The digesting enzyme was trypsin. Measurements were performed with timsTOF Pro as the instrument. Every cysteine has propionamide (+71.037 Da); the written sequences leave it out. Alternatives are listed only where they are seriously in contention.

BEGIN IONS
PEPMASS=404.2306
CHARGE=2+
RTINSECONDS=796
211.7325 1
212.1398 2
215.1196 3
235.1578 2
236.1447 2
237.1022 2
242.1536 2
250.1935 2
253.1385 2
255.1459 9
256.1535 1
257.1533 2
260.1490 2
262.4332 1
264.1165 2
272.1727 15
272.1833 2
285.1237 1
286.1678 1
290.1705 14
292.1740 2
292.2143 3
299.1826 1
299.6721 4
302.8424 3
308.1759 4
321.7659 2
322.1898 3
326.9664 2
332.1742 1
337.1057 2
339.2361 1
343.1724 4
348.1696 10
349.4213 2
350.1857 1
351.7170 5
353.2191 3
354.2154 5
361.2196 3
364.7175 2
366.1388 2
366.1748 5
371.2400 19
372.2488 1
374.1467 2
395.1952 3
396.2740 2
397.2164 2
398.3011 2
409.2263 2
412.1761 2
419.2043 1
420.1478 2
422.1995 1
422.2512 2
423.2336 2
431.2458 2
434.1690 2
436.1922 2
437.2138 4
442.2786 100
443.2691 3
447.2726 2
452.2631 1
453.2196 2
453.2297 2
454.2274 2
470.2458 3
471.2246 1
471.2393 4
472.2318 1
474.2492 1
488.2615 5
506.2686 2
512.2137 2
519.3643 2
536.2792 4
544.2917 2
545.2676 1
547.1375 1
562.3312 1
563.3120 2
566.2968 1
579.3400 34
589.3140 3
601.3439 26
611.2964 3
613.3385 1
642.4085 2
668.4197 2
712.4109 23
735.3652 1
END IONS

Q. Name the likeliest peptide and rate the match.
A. DLHAVPR
P(correct): 0.90

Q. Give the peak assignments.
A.
442.2786: y4
579.3400: y5
371.2400: y3
272.1727: y2
290.1705: y5^2+
348.1696: b3-H2O
255.1459: y2-NH3
354.2154: y3-NH3
366.1748: b3
437.2138: b4
536.2792: b5
322.1898: internal-LHA
419.2043: b4-H2O

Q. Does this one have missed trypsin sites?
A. No.

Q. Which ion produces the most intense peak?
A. The ion y4 gives the peak at m/z 442.2786; it corresponds to the last 4 residues (AVPR), charge 1+.

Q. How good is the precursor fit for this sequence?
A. The expected m/z is 404.2272, making the error +8.4 ppm.

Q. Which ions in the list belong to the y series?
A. y2, y3, y4 and y5.